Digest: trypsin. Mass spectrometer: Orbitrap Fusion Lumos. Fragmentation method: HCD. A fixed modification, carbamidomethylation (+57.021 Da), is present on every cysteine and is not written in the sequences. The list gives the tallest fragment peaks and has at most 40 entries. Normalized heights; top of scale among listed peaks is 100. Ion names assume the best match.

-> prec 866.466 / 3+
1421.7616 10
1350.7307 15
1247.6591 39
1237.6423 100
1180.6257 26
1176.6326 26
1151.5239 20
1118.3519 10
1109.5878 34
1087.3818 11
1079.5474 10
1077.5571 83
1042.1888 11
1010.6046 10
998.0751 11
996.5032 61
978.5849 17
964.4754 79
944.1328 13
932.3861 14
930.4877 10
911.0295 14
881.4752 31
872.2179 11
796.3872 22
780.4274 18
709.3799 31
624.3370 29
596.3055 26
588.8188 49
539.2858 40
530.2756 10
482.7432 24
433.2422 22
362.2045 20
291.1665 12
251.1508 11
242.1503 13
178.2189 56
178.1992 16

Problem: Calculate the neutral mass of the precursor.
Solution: 2596.376 Da [(m/z − 1.00728) × 3].

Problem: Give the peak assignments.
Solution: 291.17: y3 +GSK | 362.20: y4 +A | 433.24: y5 +A | 596.31: y6 +Y | 780.43: y8 +AL | 881.48: y9 +T | 996.50: y10 +D | 1109.59: y11 +L | 1180.63: y12 +A | 1237.64: y13 +G | 1350.73: y14 +L | 1421.76: y15 +A | 251.15: b2 +LH | 796.39: b7 | 964.48: b9 +PA | 482.74: b9(2+) | 1077.56: b10 +L | 539.29: b10(2+) | 1176.63: b11 +V | 588.82: b11(2+) | 1247.66: b12 +A | 624.34: b12(2+) | 530.28: b10-H2O(2+) | 242.15: int. ALG

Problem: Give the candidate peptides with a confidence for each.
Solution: LHLETDSPALVALGALDTALYAAGSK
Assignment confidence: 0.99
Also possible: none